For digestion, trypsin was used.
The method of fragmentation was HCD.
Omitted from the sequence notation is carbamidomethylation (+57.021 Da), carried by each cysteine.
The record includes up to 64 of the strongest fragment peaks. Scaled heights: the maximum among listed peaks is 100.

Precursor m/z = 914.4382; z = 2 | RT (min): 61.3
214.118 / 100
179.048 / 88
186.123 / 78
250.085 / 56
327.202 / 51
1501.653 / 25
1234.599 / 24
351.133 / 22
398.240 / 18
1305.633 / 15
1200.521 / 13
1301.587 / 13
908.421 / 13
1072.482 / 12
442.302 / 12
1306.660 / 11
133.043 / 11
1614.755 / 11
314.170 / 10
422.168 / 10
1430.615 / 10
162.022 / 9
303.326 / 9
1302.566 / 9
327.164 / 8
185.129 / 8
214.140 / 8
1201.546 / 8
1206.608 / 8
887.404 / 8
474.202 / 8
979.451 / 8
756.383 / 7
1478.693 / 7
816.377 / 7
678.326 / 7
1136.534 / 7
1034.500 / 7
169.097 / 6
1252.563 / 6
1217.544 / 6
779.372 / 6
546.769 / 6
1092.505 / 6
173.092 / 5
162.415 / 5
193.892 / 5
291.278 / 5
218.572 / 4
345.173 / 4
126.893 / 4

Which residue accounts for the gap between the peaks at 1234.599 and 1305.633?
Here the gap is 71.034, a match for alanine (A) with its residue mass of 71.037.

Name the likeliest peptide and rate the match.
1) NVIAETGAGQHGVATATAC	very strong

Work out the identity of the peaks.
[(133.043, "Imm-C(cam)"), (173.092, "int AT"), (179.048, "y1+"), (185.129, "int IA"), (186.123, "a2+"), (214.118, "b2+"), (250.085, "y2+"), (314.170, "int IAE"), (327.202, "b3+"), (345.173, "int ATAT"), (351.133, "y3+"), (398.240, "b4+"), (422.168, "y4+"), (756.383, "b8+"), (887.404, "y9+"), (1072.482, "y11+"), (1200.521, "y13+"), (1234.599, "b13+"), (1301.587, "y14+"), (1305.633, "b14+"), (1430.615, "y15+"), (1501.653, "y16+"), (1614.755, "y17+")]